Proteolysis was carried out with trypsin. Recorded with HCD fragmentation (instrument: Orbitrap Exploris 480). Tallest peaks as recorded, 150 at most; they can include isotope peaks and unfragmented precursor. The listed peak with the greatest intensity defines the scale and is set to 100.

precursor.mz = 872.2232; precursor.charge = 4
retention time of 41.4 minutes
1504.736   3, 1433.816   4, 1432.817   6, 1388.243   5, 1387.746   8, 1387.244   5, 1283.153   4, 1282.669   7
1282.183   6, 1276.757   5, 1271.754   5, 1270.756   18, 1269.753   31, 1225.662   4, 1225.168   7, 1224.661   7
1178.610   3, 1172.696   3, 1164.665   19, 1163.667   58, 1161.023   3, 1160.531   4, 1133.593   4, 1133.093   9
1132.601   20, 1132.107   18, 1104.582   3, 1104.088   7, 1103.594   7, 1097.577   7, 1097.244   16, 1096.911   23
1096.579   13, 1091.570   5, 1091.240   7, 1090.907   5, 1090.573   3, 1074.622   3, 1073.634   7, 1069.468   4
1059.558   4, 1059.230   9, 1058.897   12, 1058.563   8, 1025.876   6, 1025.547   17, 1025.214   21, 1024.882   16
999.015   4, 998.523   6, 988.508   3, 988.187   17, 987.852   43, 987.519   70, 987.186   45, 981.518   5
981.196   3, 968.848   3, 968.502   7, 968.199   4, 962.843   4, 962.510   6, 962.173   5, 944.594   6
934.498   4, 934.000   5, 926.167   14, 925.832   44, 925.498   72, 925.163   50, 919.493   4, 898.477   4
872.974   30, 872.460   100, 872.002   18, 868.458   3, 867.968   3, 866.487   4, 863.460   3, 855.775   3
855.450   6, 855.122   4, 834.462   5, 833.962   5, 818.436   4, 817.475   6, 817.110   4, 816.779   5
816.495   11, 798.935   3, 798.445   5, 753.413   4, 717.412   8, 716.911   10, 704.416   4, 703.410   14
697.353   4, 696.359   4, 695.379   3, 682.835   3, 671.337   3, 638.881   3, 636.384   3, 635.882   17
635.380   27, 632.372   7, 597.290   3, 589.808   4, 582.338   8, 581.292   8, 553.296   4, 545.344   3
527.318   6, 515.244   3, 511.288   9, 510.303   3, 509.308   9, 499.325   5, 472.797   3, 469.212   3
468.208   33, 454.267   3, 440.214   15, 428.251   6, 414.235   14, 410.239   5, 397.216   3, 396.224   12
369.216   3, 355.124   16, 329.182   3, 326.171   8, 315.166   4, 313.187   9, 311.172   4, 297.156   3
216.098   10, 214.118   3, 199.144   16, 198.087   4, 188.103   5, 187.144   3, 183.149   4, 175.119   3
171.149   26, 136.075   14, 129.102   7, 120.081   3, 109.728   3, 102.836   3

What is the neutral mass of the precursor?
The m/z less the proton mass (1.00728), all multiplied by 4, is 3484.864 Da.

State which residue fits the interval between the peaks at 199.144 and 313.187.
The gap is 114.043, which matches asparagine (N), residue mass 114.043.

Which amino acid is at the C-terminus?
Arginine, R.

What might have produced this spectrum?
VVNTLGEPIDGKGPIEAEAYYPVEKIASGIISR
Estimated probability: 0.99
Next best: n/a

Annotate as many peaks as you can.
175.12 y_1, 545.34 y_5, 632.37 y_6, 703.41 y_7, 816.50 y_8, 944.59 y_9, 472.80 y_9++, 1073.63 y_10, 1172.70 y_11, 1269.75 y_12, 635.38 y_12++, 1432.82 y_13, 716.91 y_13++, 798.45 y_14++, 833.96 y_15++, 898.48 y_16++, 934.00 y_17++, 998.52 y_18++, 1103.59 y_20++, 1132.11 y_21++, 1224.66 y_23++, 816.78 y_23+++, 1282.18 y_24++, 855.12 y_24+++, 1387.24 y_26++, 925.16 y_26+++, 987.19 y_28+++, 1024.88 y_29+++, 1058.56 y_30+++, 1096.58 y_31+++, 199.14 b_2, 313.19 b_3, 414.24 b_4, 527.32 b_5, 396.22 b_4-H2O, 509.31 b_5-H2O, 695.38 b_7-H2O, 696.36 b_7-NH3, 171.15 a_2, 499.33 a_5, 867.97 p-NH3++++, 188.10 internal NT-CO, 198.09 internal NT-H2O, 214.12 internal VN, 216.10 internal NT, 297.16 internal VNT-H2O, 311.17 internal NTL-H2O, 315.17 internal VNT, 326.17 internal PID, 329.18 internal NTL, 428.25 internal VNTL, 454.27 internal PVEK, 511.29 internal PIDGK, 136.08 Y immonium, 635.88 y_12++ isotope, 636.38 y_12++ 2nd isotope, 704.42 y_7 isotope, 717.41 y_13++ isotope, 817.11 y_23+++ isotope, 834.46 y_15++ isotope, 855.45 y_24+++ isotope, 925.50 y_26+++ isotope, 925.83 y_26+++ 2nd isotope, 926.17 y_26+++ 3rd isotope, 934.50 y_17++ isotope, 987.52 y_28+++ isotope, 987.85 y_28+++ 2nd isotope, 988.19 y_28+++ 3rd isotope, 1025.21 y_29+++ isotope, 1025.55 y_29+++ 2nd isotope, 1025.88 y_29+++ 3rd isotope, 1058.90 y_30+++ isotope, 1059.23 y_30+++ 2nd isotope, 1059.56 y_30+++ 3rd isotope, 1096.91 y_31+++ isotope, 1097.24 y_31+++ 2nd isotope, 1097.58 y_31+++ 3rd isotope, 1104.09 y_20++ isotope, 1104.58 y_20++ 2nd isotope, 1132.60 y_21++ isotope, 1133.09 y_21++ 2nd isotope, 1133.59 y_21++ 3rd isotope, 1225.17 y_23++ isotope, 1225.66 y_23++ 2nd isotope, 1270.76 y_12 isotope, 1271.75 y_12 2nd isotope, 1387.75 y_26++ isotope, 1388.24 y_26++ 2nd isotope, 1433.82 y_13 isotope